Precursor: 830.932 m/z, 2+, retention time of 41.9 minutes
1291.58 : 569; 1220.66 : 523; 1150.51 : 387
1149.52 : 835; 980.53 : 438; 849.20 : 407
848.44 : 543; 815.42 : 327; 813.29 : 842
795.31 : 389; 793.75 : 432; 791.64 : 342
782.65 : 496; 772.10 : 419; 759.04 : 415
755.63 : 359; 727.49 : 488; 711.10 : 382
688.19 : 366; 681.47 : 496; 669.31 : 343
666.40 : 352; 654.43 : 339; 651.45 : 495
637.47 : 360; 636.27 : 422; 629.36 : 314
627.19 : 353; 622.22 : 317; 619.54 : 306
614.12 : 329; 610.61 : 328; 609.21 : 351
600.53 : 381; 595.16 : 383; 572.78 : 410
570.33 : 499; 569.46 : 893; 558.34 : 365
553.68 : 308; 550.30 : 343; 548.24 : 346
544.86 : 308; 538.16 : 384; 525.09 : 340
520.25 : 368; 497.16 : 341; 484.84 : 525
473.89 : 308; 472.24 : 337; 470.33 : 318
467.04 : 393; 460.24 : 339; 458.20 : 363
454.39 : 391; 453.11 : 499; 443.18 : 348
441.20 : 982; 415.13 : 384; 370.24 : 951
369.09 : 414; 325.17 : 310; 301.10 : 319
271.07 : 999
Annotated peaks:
y4 460.24
y8 848.44
y11 +GIM 1149.52
y12 +A 1220.66
y13 +A 1291.58
b2 +(carb)-NI 271.07
b3 +V 370.24
b4 +A 441.20
y11 isotope 1150.51
Suggested sequence: (carb)-NIVAAGIMTDATLAEK (possible, 40%); or another sequence or form (possible, 60%)
Measured neutral mass: 1659.849 Da

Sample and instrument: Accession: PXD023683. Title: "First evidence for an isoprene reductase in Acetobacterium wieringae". Recorded for this sample: organism: enrichment culture (Acetobacterium wieringae and Comamonas sp.); material: cells; medium: H2/bicarbonate minimal medium; treatment: no isoprene; time: 10 days. Cleaved with trypsin. Peptides were fragmented with HCD and the spectra were recorded on Orbitrap Fusion Lumos. Fragment masses are of low resolution, good to about 0.5 m/z.